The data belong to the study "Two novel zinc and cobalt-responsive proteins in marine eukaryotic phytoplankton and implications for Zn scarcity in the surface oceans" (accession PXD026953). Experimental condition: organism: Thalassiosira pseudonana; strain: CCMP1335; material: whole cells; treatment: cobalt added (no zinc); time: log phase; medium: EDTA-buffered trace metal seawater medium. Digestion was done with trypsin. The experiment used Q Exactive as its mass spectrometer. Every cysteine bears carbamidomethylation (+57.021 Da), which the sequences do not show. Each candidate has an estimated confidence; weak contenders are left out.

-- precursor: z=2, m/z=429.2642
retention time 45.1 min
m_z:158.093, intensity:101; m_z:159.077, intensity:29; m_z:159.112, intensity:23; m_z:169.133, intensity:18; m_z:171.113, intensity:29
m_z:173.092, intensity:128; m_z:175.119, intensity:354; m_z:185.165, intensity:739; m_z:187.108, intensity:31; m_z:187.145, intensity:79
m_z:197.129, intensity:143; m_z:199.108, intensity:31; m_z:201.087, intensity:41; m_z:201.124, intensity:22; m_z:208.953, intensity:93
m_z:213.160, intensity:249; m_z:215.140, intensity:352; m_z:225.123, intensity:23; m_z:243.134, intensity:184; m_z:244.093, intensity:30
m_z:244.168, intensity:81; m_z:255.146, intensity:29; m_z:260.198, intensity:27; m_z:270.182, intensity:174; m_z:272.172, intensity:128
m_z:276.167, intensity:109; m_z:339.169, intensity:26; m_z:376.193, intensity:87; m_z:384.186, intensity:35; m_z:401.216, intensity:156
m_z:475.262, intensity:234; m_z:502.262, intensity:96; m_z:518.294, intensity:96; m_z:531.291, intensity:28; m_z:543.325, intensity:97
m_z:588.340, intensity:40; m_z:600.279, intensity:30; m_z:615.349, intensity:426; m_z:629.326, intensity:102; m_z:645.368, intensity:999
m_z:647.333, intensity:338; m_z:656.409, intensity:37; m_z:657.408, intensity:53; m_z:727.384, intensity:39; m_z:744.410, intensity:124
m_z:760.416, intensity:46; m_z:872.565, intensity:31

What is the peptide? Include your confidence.
LVGIVSNR, 98%

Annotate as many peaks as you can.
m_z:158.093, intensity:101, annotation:y1-NH3; m_z:159.077, intensity:29, annotation:?; m_z:159.112, intensity:23, annotation:int(VS-CO); m_z:169.133, intensity:18, annotation:?; m_z:171.113, intensity:29, annotation:int(GI)
m_z:173.092, intensity:128, annotation:?; m_z:175.119, intensity:354, annotation:y1; m_z:185.165, intensity:739, annotation:a2; m_z:187.108, intensity:31, annotation:int(VS); m_z:187.145, intensity:79, annotation:?
m_z:197.129, intensity:143, annotation:?; m_z:199.108, intensity:31, annotation:?; m_z:201.087, intensity:41, annotation:?; m_z:201.124, intensity:22, annotation:?; m_z:208.953, intensity:93, annotation:?
m_z:213.160, intensity:249, annotation:b2; m_z:215.140, intensity:352, annotation:?; m_z:225.123, intensity:23, annotation:?; m_z:243.134, intensity:184, annotation:?; m_z:244.093, intensity:30, annotation:?
m_z:244.168, intensity:81, annotation:?; m_z:255.146, intensity:29, annotation:?; m_z:260.198, intensity:27, annotation:?; m_z:270.182, intensity:174, annotation:b3; m_z:272.172, intensity:128, annotation:?
m_z:276.167, intensity:109, annotation:?; m_z:339.169, intensity:26, annotation:?; m_z:376.193, intensity:87, annotation:y3; m_z:384.186, intensity:35, annotation:?; m_z:401.216, intensity:156, annotation:?
m_z:475.262, intensity:234, annotation:y4; m_z:502.262, intensity:96, annotation:?; m_z:518.294, intensity:96, annotation:?; m_z:531.291, intensity:28, annotation:?; m_z:543.325, intensity:97, annotation:?
m_z:588.340, intensity:40, annotation:y5; m_z:600.279, intensity:30, annotation:?; m_z:615.349, intensity:426, annotation:?; m_z:629.326, intensity:102, annotation:?; m_z:645.368, intensity:999, annotation:y6
m_z:647.333, intensity:338, annotation:?; m_z:656.409, intensity:37, annotation:?; m_z:657.408, intensity:53, annotation:?; m_z:727.384, intensity:39, annotation:?; m_z:744.410, intensity:124, annotation:?
m_z:760.416, intensity:46, annotation:?; m_z:872.565, intensity:31, annotation:?

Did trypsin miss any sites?
Missed sites: 0.

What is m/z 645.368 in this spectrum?
The peak at m/z 645.368 belongs to y6, i.e. the last 6 residues (GIVSNR), charge 1+.